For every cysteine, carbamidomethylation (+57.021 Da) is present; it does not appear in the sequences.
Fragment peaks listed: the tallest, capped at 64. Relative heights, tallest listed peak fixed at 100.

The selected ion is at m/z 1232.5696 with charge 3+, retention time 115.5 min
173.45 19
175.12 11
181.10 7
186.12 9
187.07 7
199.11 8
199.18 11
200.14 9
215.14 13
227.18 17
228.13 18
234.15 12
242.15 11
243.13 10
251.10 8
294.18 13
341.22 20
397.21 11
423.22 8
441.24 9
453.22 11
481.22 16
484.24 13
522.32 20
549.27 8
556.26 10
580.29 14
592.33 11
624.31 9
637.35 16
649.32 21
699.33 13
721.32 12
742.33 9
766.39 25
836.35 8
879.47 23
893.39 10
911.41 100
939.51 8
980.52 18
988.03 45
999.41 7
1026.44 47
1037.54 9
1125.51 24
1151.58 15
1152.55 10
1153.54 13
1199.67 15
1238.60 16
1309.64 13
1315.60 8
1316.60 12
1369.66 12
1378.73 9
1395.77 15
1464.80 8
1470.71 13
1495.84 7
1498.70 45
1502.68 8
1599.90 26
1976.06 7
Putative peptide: RSFFVEITGNSMEPTLEDGEFALVDPDNTSYSK
Assignment confidence: confident, 99%
Could also be: none found
Mods: none | Formula: C162H243N39O58S | Matched intensity: 49% | Bond coverage: 16 of 32 | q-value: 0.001 | Protein: Peptidase S24-like protein (HMPREF0397_0467, D5RB82) | Residues: 123-155 | Organism: Fusobacterium nucleatum | Neutral mass: 3694.687 Da | Order not fixed by the main ion series: R1-V5, S11-M12, P14-F21, A22-L23, P26-D27, N28-T29, S32-K33
Peak labels:
y2: 234.15
y3: 397.21
y3 2+: 199.11
y4: 484.24
y6: 699.33
y8: 911.41
y9: 1026.44
y10: 1125.51
y12: 1309.64
b5: 637.35
b6: 766.39
b7: 879.47
b8: 980.52
b9: 1037.54
b10: 1151.58
b12: 1369.66
b13: 1498.70
y8-H2O: 893.39
a13: 1470.71
internal GE: 187.07
internal IT: 215.14
internal EI: 243.13
internal SY: 251.10
internal EPTL: 441.24
internal PTLED: 556.26

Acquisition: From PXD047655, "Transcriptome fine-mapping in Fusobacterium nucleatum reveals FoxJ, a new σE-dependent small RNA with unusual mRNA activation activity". This sample is of Fusobacterium nucleatum subsp. nucleatum ATCC 23726 origin. Sample conditions: strain: ATCC 23726; material: cells; genome: NZ_CP028109.1. The protein sample was treated with trypsin for digestion. The fragmentation method was HCD, and the measurements were made on Orbitrap Fusion.